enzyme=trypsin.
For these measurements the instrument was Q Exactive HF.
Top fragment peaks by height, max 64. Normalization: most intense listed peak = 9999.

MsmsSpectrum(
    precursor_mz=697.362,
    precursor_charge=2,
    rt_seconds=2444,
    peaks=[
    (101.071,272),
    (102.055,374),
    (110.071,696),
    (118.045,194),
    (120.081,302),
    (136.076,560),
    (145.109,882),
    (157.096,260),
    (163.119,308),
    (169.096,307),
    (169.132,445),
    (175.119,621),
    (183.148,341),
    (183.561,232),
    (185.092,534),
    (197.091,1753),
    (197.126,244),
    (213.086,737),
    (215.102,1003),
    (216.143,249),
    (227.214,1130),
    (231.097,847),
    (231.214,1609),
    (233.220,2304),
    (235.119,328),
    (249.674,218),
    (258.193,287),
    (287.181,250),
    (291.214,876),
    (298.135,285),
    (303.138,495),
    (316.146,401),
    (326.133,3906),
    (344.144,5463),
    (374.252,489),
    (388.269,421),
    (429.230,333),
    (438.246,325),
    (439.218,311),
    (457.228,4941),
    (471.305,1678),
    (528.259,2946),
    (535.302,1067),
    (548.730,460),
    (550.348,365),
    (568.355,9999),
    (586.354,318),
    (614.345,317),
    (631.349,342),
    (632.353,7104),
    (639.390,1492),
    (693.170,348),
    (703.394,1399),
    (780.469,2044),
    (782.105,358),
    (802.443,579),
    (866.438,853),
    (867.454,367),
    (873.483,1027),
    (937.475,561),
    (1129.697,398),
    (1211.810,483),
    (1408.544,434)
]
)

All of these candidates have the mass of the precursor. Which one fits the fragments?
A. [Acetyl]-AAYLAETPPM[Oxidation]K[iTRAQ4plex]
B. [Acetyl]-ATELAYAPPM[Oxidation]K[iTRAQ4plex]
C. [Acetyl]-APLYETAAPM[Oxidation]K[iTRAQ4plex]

The answer is [Acetyl]-ATELAYAPPM[Oxidation]K[iTRAQ4plex], option B. Matched b and y fragment ions: 5 for A, 9 for B and 3 for C.

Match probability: 0.99
Fragment matches: 102.055 = imm E, 136.076 = imm Y, 145.109 = tag ion, 169.096 = int AP, 197.091 = b2-H2O+, 213.086 = int TE-H2O, 215.102 = b2+, 231.097 = int TE, 291.214 = y1+, 316.146 = a3+, 326.133 = b3-H2O+, 344.144 = b3+, 374.252 = y2-CH4SO+, 429.230 = a4+, 438.246 = y2+, 439.218 = b4-H2O+, 457.228 = b4+, 471.305 = y3-CH4SO+, 528.259 = b5+, 535.302 = y3+, 568.355 = y4-CH4SO+, 614.345 = y4-H2O+, 632.353 = y4+, 639.390 = y5-CH4SO+, 703.394 = y5+